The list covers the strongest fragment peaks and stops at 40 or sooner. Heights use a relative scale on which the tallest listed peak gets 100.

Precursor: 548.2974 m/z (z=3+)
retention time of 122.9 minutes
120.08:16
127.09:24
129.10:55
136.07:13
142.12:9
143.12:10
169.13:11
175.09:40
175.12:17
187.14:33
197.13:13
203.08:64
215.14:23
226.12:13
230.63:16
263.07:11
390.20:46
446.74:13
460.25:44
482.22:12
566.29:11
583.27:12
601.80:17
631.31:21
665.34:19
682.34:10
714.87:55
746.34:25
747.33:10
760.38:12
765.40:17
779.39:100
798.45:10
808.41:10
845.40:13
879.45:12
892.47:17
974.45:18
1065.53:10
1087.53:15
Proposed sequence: LTVGK(cam)LEVDGNPSTR (prob. 75%)
Neutral mass: 1641.870 Da
Peak assignments: 175.12 -> y1+ | 187.14 -> a2+ | 197.13 -> b2-H2O+ | 215.14 -> b2+ | 230.63 -> y4++ | 460.25 -> y4+ | 631.31 -> y6+ | 665.34 -> y12++ | 714.87 -> y13++ | 746.34 -> y7+ | 765.40 -> y14++ | 845.40 -> y8+ | 974.45 -> y9+ | 1087.53 -> y10+

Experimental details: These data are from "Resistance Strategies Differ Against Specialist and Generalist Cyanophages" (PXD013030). Conditions of this sample: organism: Synechococcus; treatment: cyanophage infection. The digest was prepared with trypsin. The peptide ions were fragmented by HCD; the mass spectrometer was Q Exactive.